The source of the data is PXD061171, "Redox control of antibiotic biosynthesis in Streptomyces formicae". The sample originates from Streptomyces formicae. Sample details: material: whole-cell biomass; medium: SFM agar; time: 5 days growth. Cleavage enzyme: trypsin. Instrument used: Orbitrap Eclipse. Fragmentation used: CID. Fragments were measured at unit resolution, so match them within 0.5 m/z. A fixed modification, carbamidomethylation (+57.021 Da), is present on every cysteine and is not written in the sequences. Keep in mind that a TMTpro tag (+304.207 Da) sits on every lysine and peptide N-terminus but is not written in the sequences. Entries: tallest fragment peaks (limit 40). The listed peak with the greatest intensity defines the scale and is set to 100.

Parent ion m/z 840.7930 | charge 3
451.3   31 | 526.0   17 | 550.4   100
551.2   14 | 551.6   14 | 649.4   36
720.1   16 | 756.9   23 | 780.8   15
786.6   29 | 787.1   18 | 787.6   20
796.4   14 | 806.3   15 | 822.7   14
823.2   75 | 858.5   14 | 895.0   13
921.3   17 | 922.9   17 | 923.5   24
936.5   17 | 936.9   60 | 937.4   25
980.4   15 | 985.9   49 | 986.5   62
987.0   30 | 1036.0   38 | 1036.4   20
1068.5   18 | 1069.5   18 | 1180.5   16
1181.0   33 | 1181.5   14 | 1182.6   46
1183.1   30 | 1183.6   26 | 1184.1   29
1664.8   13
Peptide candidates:
- LAEDSTFYGDLFAHVVK (prob. 90%)
Modified residues: only the fixed ones
Molecular formula: C105[13C]14H180N22[15N]4O33
Precursor error: +0.6 ppm
Matched intensity: 36%
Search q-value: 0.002
Precursor neutral mass: 2519.357 Da
Termini: one end was not made by the enzyme
Order not shown by the fragments: L1-T6, Y8-A13
Marked peaks: 451.3 (y1), 550.4 (y2), 649.4 (y3), 786.6 (y4), 921.3 (b6), 936.9 (b14(2+)), 986.5 (b15(2+)), 1036.0 (b16(2+)), 1068.5 (b7)